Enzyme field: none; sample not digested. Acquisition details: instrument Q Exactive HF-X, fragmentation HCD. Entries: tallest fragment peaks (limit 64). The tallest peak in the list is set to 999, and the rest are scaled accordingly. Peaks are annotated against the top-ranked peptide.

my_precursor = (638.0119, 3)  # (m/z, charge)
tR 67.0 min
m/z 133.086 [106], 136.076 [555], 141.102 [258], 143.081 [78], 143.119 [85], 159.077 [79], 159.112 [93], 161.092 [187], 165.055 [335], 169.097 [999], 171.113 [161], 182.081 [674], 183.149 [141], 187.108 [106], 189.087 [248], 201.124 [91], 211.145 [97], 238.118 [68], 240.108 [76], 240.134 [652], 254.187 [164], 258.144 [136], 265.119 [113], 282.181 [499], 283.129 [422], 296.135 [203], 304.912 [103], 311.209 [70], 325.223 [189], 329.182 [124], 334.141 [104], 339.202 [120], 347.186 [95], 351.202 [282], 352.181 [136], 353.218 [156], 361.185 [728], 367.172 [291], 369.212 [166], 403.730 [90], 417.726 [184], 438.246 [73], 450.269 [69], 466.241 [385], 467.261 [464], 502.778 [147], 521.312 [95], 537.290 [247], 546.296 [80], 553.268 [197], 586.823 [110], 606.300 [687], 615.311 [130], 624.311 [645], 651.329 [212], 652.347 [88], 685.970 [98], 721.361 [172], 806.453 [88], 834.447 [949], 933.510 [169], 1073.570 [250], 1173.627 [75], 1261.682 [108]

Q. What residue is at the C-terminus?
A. It is tyrosine (Y).

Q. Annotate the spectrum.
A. 182.08: y(1), 283.13: y(2), 651.33: y(6), 159.08: b(2), 296.14: b(3), 367.17: b(4), 466.24: b(5), 553.27: b(6), 624.31: b(7), 721.36: b(8), 361.19: b(8)^2, 834.45: b(9), 417.73: b(9)^2, 933.51: b(10), 467.26: b(10)^2, 502.78: b(11)^2, 546.30: b(12)^2, 1261.68: b(14), 265.12: y(2)-H2O, 606.30: b(7)-H2O, 352.18: b(8)-H2O^2, 1073.57: b(12)-H2O, 537.29: b(12)-H2O^2, 586.82: b(13)-H2O^2, 806.45: b(18)-H2O^2, 438.25: a(5), 141.10: int AP-CO, 143.12: int AV-CO, 159.11: int VS-CO, 161.09: int ST-CO, 169.10: int AP, 171.11: int AV, 183.15: int PI-CO, 187.11: int VS, 189.09: int ST, 201.12: int IS, 211.15: int PI, 240.13: int APA, 258.14: int AVS, 282.18: int API, 329.18: int AVSA, 339.20: int VAPA, 353.22: int APAI, 369.21: int SAPI, 136.08: immonium Y

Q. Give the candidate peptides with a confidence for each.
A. SAHAVSAPIVASVAPAISTY [0.99]